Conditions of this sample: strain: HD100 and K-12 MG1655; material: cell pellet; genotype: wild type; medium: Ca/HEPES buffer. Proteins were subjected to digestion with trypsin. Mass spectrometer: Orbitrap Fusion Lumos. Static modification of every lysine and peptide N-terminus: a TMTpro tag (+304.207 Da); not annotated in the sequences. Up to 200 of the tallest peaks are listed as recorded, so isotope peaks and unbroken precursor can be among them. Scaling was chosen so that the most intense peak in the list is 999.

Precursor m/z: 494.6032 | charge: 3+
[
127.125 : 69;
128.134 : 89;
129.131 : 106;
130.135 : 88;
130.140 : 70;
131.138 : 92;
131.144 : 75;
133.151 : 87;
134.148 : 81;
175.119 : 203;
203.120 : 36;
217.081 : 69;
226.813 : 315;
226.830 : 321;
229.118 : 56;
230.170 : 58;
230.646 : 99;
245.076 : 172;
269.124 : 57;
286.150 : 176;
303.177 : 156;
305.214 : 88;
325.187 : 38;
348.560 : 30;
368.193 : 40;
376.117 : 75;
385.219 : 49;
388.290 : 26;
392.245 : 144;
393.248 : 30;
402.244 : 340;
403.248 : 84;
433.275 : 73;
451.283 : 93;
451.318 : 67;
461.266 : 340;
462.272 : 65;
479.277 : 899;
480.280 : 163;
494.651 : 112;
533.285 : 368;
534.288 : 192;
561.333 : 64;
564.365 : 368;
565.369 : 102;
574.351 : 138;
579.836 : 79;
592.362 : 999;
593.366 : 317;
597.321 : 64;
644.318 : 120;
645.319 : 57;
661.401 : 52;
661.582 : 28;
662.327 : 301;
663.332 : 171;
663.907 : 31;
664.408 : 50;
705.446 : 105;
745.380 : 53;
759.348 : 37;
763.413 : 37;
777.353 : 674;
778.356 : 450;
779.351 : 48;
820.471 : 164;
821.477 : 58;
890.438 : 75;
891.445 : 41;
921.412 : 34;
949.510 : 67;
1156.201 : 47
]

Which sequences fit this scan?
  SSLIDEMVQR, 99%

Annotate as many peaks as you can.
  127.125 tag reporter
  128.134 tag reporter
  129.131 tag reporter
  130.135 tag reporter
  130.140 tag reporter
  131.138 tag reporter
  131.144 tag reporter
  133.151 tag reporter
  134.148 tag reporter
  175.119 y1
  217.081 internal-DE-CO
  229.118 internal-ID
  245.076 internal-DE
  286.150 y2-NH3
  303.177 y2
  305.214 tag ion
  376.117 internal-DEM
  385.219 y3-NH3
  392.245 b1
  393.248 b1 isotope
  402.244 y3
  403.248 y3 isotope
  451.283 a2
  461.266 b2-H2O
  462.272 b2-H2O isotope
  479.277 b2
  480.280 b2 isotope
  533.285 y4
  534.288 y4 isotope
  564.365 a3
  565.369 a3 isotope
  574.351 b3-H2O
  592.362 b3
  593.366 b3 isotope
  644.318 y5-H2O
  645.319 y5-H2O isotope
  662.327 y5
  663.332 y5 isotope
  705.446 b4
  759.348 y6-H2O
  777.353 y6
  778.356 y6 isotope
  820.471 b5
  821.477 b5 isotope
  890.438 y7
  891.445 y7 isotope
  949.510 b6

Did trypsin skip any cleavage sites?
None.

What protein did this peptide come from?
Fused isobutyryl-CoA mutase (icmF, Q6MLZ8), residues 211 to 220.

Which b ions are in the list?
b1, b2, b3, b4, b5 and b6.